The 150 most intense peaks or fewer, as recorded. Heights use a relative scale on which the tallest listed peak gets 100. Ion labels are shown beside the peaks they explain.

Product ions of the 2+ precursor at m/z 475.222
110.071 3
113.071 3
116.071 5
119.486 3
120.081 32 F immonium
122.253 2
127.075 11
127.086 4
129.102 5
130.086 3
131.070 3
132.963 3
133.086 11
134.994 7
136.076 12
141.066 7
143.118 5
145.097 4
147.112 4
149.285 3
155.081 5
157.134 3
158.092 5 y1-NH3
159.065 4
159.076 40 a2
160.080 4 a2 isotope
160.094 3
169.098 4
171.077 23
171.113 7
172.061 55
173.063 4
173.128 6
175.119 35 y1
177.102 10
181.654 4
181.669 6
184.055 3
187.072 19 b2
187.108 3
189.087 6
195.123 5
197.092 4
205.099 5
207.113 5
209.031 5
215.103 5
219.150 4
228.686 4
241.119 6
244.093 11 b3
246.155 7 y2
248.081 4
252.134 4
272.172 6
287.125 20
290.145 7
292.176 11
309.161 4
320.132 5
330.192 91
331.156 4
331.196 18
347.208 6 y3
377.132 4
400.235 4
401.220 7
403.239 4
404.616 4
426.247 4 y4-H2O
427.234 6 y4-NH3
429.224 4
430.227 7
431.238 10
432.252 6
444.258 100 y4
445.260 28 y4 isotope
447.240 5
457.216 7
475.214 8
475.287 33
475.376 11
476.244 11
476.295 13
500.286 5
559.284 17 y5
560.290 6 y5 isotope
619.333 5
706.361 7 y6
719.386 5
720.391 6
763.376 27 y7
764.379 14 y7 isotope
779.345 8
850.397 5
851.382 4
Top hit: DAGFDPTAR - 99%
Mods: none; Calculated mass: 948.4301 Da; Explained intensity: 37%; Protein: Putative S-adenosyl-L-methionine-dependent methyltransferase Rv0146 (Rv0146, P9WFJ3); Protein positions: 172-180; Species: Mycobacterium tuberculosis; Order taken from the database: D1-A2

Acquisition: The sample is from Mycobacterium tuberculosis H37Rv. The proteins underwent trypsin digestion. The instrument was Orbitrap Eclipse.